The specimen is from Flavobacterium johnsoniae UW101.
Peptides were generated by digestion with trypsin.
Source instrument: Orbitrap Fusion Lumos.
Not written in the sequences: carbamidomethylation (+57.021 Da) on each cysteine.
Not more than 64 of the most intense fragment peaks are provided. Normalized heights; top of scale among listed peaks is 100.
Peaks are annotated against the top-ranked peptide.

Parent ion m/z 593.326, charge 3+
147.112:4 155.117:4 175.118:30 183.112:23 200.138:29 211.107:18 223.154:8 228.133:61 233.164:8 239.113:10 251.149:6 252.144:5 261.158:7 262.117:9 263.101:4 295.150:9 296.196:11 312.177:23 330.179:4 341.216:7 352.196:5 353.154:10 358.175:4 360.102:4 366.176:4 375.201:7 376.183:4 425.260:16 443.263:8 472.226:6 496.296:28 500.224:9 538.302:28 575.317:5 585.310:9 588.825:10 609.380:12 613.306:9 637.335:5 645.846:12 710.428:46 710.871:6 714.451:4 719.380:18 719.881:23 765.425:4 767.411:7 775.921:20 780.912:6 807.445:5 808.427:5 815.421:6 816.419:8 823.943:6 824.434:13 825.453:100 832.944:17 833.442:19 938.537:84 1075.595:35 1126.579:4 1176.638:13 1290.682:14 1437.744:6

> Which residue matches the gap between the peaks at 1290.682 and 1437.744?
Difference 147.062, in line with phenylalanine (F) (residue mass 147.068).

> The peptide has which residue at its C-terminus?
Arginine, symbol R.

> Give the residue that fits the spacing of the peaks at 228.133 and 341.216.
The difference is 113.083, which corresponds to leucine or isoleucine (L/I), residue mass 113.084.

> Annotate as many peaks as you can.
[(175.118, "y1 +R"), (312.177, "y2 +H"), (425.260, "y3 +I"), (496.296, "y4 +A"), (609.380, "y5 +L"), (710.428, "y6 +T"), (825.453, "y7 +D"), (938.537, "y8 +I"), (1075.595, "y9 +H"), (538.302, "y9^2"), (1176.638, "y10 +T"), (588.825, "y10^2"), (1290.682, "y11 +N"), (645.846, "y11^2"), (1437.744, "y12 +F"), (719.380, "y12^2"), (775.921, "y13^2 +L"), (832.944, "y14^2 +N"), (228.133, "b2 +IN"), (341.216, "b3 +L"), (295.150, "y2-NH3"), (807.445, "y7-H2O"), (808.427, "y7-NH3"), (637.335, "y11-NH3^2"), (710.871, "y12-NH3^2"), (767.411, "y13-NH3^2"), (823.943, "y14-H2O^2"), (824.434, "y14-NH3^2"), (211.107, "b2-NH3"), (200.138, "a2"), (223.154, "int. HI-CO"), (233.164, "int. LF-CO"), (239.113, "int. TH"), (251.149, "int. HI"), (261.158, "int. LF"), (262.117, "int. FN"), (352.196, "int. THI"), (353.154, "int. NTH"), (366.176, "int. HID"), (375.201, "int. NLF"), (500.224, "int. FNTH"), (719.881, "y12^2 isotope"), (833.442, "y14^2 isotope")]

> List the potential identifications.
INLFNTHIDTLAIHR (confidence 99%)